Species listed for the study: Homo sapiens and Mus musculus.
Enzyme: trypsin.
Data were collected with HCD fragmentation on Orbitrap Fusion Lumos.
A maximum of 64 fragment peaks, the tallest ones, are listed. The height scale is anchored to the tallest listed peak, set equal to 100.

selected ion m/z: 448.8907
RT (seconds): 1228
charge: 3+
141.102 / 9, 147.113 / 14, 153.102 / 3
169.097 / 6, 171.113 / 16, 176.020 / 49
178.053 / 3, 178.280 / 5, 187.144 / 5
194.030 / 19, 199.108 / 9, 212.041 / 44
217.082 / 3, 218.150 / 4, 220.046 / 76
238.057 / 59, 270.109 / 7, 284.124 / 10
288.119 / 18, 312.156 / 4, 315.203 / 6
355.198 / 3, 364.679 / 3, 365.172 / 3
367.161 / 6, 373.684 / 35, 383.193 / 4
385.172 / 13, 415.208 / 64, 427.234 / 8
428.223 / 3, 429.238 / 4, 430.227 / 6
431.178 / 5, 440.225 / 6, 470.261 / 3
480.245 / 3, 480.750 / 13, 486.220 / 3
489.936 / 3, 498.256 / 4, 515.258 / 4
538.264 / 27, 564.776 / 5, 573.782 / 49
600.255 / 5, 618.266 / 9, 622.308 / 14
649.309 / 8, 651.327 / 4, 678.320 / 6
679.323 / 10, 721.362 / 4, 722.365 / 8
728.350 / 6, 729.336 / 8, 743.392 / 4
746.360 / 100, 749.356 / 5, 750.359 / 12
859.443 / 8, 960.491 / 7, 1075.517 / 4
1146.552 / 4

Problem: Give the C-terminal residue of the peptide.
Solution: Lysine, symbol K.

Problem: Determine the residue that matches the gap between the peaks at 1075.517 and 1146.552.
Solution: Subtraction gives 71.035, which matches the residue mass of alanine (A) (71.037).

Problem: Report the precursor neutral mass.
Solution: 1343.650 Da, which is the difference m/z − 1.00728 multiplied by 3.

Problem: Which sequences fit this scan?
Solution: TPADTLPGRC[Carbamidomethyl]EK - 0.99

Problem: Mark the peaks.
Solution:
141.102	int PA-28
147.113	y1
169.097	int PA
171.113	a2
199.108	b2
217.082	int DT
270.109	int ADT-18
284.124	int PAD
288.119	int ADT
364.679	y6-18^2+
365.172	y6-17^2+
367.161	b4-18
373.684	y6^2+
385.172	b4
415.208	y11^3+
430.227	y7^2+
480.750	y8^2+
486.220	b5
498.256	int PADTL
538.264	y9^2+
564.776	y10-18^2+
573.782	y10^2+
600.255	int PGRC[Carbamidomethyl]E
622.308	y11^2+
649.309	y5
728.350	y6-18
729.336	y6-17
746.360	y6
859.443	y7
960.491	y8
1075.517	y9
1146.552	y10